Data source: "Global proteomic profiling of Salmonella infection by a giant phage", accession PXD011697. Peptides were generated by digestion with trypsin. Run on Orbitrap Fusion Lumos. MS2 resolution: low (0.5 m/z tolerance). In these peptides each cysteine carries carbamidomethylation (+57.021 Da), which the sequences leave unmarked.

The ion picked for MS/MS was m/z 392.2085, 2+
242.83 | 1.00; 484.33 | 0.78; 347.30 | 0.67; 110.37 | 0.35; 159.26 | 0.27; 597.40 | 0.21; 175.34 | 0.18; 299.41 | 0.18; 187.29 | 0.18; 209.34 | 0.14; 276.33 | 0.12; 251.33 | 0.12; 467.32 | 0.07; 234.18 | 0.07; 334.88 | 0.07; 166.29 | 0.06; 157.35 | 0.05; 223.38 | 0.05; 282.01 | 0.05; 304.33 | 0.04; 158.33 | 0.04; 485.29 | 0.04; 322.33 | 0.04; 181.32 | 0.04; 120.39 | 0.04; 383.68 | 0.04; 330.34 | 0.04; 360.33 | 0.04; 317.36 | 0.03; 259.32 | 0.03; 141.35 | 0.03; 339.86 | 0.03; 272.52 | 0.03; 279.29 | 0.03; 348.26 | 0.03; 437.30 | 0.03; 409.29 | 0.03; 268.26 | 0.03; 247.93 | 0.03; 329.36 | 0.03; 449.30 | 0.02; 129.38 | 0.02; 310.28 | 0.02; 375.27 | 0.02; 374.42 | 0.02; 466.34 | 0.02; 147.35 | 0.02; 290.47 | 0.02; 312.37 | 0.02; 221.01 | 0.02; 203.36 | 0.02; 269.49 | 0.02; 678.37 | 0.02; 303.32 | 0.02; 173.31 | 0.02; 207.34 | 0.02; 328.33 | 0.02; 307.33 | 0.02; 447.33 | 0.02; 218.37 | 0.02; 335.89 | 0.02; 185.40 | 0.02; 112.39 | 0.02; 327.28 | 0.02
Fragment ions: {"y1 +R": 175.34, "y2 +T": 276.33, "y3 +A": 347.30, "y4 +H": 484.33, "y4 2+": 242.83, "b4": 437.30, "y2-NH3": 259.32, "y3-H2O": 329.36, "y3-NH3": 330.34, "y4-H2O": 466.34, "y4-NH3": 467.32, "H immonium": 110.37, "y4 M+1": 485.29}
Shortlist:
* ELGHATR | probable, 85%
Formula: C32H54N12O11
Cleavages seen: 4 of 6
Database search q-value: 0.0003
Measured neutral mass: 782.402 Da